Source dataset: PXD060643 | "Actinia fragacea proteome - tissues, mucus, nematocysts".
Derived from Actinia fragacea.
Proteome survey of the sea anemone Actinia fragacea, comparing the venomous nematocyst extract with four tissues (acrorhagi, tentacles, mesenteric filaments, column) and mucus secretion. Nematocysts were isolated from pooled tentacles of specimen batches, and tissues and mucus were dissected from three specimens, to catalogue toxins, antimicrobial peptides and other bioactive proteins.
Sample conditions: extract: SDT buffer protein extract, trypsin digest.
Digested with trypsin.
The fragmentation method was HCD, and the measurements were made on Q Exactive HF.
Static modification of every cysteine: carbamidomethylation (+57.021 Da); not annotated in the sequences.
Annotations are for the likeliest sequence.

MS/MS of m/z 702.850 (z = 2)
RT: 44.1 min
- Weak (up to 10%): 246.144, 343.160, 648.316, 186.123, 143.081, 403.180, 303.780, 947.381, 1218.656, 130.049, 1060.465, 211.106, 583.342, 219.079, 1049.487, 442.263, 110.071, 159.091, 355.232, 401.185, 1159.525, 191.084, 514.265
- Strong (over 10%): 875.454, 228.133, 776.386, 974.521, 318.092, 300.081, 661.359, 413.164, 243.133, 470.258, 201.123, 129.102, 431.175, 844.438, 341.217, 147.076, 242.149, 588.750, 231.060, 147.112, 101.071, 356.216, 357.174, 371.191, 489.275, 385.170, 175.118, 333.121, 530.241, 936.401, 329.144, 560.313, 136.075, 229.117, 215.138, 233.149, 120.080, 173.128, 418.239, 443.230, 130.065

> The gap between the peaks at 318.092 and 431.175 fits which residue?
Spacing 113.083 -> leucine or isoleucine (L/I), residue mass 113.084.

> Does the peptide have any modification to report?
Nope.

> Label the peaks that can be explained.
y1 +R 175.118
y4 +GSV 418.239
y5 +A 489.275
y6 +A 560.313
y7 +T 661.359
y8 +D 776.386
y9 +V 875.454
y10 +V 974.521
b2 +DD 231.060
b3 +S 318.092
b4 +L 431.175
b5 +V 530.241
b3-H2O 300.081
b4-H2O 413.164
a4 403.180
int AA 143.081
int SL-CO 173.128
int SL 201.123

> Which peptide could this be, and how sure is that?
- DDSLVVDTAAGSVR - high, 99%